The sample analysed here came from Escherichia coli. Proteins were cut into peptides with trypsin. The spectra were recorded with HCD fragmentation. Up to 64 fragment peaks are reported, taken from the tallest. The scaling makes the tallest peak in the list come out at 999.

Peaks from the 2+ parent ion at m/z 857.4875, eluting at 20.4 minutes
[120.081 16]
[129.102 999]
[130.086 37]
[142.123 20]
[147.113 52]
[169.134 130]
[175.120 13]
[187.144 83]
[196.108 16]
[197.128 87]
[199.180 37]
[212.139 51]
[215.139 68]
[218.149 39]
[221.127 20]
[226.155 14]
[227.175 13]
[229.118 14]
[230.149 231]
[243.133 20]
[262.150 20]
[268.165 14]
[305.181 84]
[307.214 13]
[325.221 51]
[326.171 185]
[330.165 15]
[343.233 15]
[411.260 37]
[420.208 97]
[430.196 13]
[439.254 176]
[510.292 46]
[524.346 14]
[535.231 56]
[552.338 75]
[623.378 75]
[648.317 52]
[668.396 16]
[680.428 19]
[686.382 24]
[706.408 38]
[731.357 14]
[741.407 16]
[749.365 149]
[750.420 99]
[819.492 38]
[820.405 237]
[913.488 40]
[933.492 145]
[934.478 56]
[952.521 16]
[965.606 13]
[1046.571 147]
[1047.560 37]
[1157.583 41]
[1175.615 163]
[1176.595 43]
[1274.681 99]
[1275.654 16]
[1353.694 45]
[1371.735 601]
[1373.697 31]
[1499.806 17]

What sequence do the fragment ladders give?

For precursor m/z 857.4875 and charge 2+: neutral mass 1712.960 Da.

y ladder, read from the C-terminal end, beginning with water plus a proton (19.018):
y1 147.113: +128.095 = K
y2 218.149: +71.036 = A
y3 305.181: +87.032 = S
y4 420.208: +115.027 = D
y5 535.231: +115.023 = D
y6 648.317: +113.086 = L/I
y7 749.365: +101.048 = T
y8 820.405: +71.040 = A
y9 933.492: +113.087 = L/I
y10 1046.571: +113.079 = L/I
y11 1175.615: +129.044 = E
y12 1274.681: +99.066 = V
y13 1371.735: +97.054 = P
MH+ minus the last y ion: 342.23 = a gap of unknown composition

The b-ion series, read from the N-terminus, with a start of 1.007 (one proton):
b2 215.139: +214.132 = a gap that fits L/I + T (order open)
b3 343.233: +128.094 = K
b(n) 668.396: +325.163 = a gap of unknown composition
b(n) 965.606: +297.210 = a gap of unknown composition

From these steps alone: (214.132 Da)KPVELLATLDDSAK. L is written for L/I.

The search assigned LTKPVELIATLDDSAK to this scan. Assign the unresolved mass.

214.132 = LT (calculated 214.132)
Whole peptide: calculated 1712.956 Da, measured 1712.960.

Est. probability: 99%
Peak assignments:
y1-H2O 129.102
y13 1371.735
y8 820.405
int TK 230.149
int PVE 326.171
int PVEL 439.254
y11 1175.615
y7 749.365
y10 1046.571
y9 933.492
y14^2 750.420
y12 1274.681
y4 420.208
b2-H2O 197.128
y3 305.181
a2 187.144
int PVELIA 623.378
int PVELI 552.338
b2 215.139
y5 535.231
y6 648.317
y1 147.113
int TK-H2O 212.139
b3-H2O 325.221
y2 218.149
int LI-CO 199.180
y1-NH3 130.086
int EL 243.133
y14-H2O^2 741.407
b6 668.396
b3 343.233
int TLD 330.165
int KP 226.155
y7-H2O 731.357
int VE 229.118
int LI 227.175
b9 965.606